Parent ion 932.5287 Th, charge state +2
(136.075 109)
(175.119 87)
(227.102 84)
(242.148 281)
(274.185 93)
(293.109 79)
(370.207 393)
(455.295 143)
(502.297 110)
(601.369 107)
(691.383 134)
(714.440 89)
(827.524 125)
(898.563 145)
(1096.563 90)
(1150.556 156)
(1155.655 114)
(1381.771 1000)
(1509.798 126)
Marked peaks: y1 = 175.119 | y2 = 274.185 | y4 = 502.297 | y5 = 601.369 | y6 = 714.440 | y7 = 827.524 | y8 = 898.563 | y10 = 1155.655 | y12 = 1381.771 | y12^2 = 691.383 | y14 = 1509.798 | b3 = 242.148 | internal PE = 227.102
Proposed peptide: LAGLGAPEQEALLVDLVR, probability 0.99
Mods: none
Elemental formula: C83H142N22O26
Monoisotopic mass: 1863.0466 Da
Share of listed intensity explained: 72%
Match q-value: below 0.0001
Organism: Amycolatopsis mediterranei
Stretches of unproven order: L1-G3, G5-A6, P7-E8, Q9-E10, D15-L16

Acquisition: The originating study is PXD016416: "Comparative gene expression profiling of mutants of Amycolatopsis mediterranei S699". The sample derives from Amycolatopsis mediterranei S699. Conditions of this sample: material: cells. The digestion used trypsin. Data acquired on Q Exactive.